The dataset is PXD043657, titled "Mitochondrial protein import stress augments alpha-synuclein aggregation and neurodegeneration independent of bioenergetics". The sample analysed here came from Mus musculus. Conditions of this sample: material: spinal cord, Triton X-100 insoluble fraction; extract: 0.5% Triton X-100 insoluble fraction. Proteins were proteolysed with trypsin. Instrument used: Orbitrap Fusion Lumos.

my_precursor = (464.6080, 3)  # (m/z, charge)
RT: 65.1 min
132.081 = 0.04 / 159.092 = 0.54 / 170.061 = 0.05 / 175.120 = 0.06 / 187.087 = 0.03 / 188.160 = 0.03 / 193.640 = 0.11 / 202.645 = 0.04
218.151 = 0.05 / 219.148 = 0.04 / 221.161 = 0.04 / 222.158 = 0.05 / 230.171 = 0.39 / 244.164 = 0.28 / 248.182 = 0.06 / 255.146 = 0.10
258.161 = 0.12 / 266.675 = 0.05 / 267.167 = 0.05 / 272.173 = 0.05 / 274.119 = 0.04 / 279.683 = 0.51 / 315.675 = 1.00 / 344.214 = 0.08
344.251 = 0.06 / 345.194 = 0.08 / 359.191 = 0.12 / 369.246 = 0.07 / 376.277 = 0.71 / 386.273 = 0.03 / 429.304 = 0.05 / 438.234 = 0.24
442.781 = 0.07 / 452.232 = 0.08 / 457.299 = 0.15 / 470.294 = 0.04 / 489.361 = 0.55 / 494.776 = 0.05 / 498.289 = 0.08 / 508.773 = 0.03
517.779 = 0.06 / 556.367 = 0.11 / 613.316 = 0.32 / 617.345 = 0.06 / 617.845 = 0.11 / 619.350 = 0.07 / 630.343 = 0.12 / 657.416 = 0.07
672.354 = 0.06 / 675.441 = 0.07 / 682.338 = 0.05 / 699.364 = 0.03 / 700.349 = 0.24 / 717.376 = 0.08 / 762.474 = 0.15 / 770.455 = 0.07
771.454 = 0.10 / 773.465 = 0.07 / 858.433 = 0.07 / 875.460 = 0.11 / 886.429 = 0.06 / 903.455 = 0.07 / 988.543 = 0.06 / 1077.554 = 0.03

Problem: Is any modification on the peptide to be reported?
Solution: Yes, the peptide bears a TMT 6/10/11-plex tag on the N-terminus and a TMT 6/10/11-plex tag on K7.

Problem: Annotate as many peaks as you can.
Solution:
  376.277 y1+ +K[TMT6plex]
  489.361 y2+ +L
  675.441 y3+ +W
  762.474 y4+ +S
  386.273 b1+ +[TMT6plex]-R
  193.640 b1++
  258.161 b2++ +E
  630.343 b3+ +D
  315.675 b3++
  717.376 b4+ +S
  359.191 b4++
  903.455 b5+ +W
  452.232 b5++
  508.773 b6++ +L
  498.289 b2-NH3+
  613.316 b3-NH3+
  699.364 b4-H2O+
  700.349 b4-NH3+
  886.429 b5-NH3+
  875.460 a5+
  274.119 internal-SW
  159.092 W immonium
  230.171 whole tag

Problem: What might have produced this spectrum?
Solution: [TMT6plex]-REDSWLK[TMT6plex] (very high)

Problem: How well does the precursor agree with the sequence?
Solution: The calculated m/z equals 464.6064; accordingly, the error equals +3.4 ppm.

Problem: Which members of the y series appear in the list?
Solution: y1, y2, y3 and y4.